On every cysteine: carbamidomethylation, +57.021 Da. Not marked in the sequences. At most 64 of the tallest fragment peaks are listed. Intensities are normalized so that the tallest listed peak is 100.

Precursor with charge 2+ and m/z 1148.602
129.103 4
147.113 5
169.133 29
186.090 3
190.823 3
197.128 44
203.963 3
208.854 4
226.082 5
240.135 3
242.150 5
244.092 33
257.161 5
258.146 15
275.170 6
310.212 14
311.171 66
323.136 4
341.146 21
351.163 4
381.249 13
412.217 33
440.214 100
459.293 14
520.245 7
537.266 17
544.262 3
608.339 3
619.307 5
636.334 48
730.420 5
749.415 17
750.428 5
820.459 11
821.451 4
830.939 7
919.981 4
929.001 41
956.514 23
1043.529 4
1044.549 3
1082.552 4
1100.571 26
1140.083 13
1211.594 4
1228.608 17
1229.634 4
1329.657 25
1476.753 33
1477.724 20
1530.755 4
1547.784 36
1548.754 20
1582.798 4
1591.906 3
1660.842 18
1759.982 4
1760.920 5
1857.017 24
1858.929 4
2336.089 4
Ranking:
1) (+26.02)-VANEPVLAFTQGSPERDALQK [90%]
PTMs: an acetaldehyde adduct on the N-terminus | Calculated mass: 2295.1859 Da | From protein: Delta-1-pyrroline-5-carboxylate dehydrogenase, mitochondrial (ALDH4A1, P30038) | Organism: Homo sapiens | Order taken from the database: V1-A2, P14-E15, R16-D17, A18-L19
Ions assigned: y1 +K at 147.113 | y2 +Q at 275.170 | y4 +AL at 459.293 | y6 +RD at 730.420 | y8 +PE at 956.514 | y9 +S at 1043.529 | y10 +G at 1100.571 | y11 +Q at 1228.608 | y12 +T at 1329.657 | y13 +F at 1476.753 | y14 +A at 1547.784 | y15 +L at 1660.842 | y15^2 at 830.939 | y17 +PV at 1857.017 | y17^2 at 929.001 | b2 +(+26.02)-VA at 197.128 | b3 +N at 311.171 | b4 +E at 440.214 | b5 +P at 537.266 | b6 +V at 636.334 | b7 +L at 749.415 | b8 +A at 820.459 | y1-H2O at 129.103 | y2-H2O at 257.161 | y2-NH3 at 258.146 | y10-H2O at 1082.552 | y11-NH3 at 1211.594 | y14-NH3 at 1530.755 | y17-H2O^2 at 919.981 | b5-NH3 at 520.245 | b6-NH3 at 619.307 | b15-H2O at 1548.754 | a2 at 169.133 | a4 at 412.217 | a6 at 608.339 | prec-NH3^2 at 1140.083 | internal-NE-H2O at 226.082 | internal-LQ at 242.150 | internal-NE at 244.092 | internal-PVL at 310.212 | internal-NEP-H2O at 323.136 | internal-NEP at 341.146 | internal-PVLA at 381.249

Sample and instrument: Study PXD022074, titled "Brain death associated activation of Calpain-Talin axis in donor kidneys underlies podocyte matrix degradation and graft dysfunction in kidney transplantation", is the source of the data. The biological material was derived from Homo sapiens. Sample details: run type: fraction series; material: kidney cortex biopsy, pooled; fraction: gel slice 12. Peptides were produced with trypsin as the protease. The experiment used Q Exactive HF as its mass spectrometer.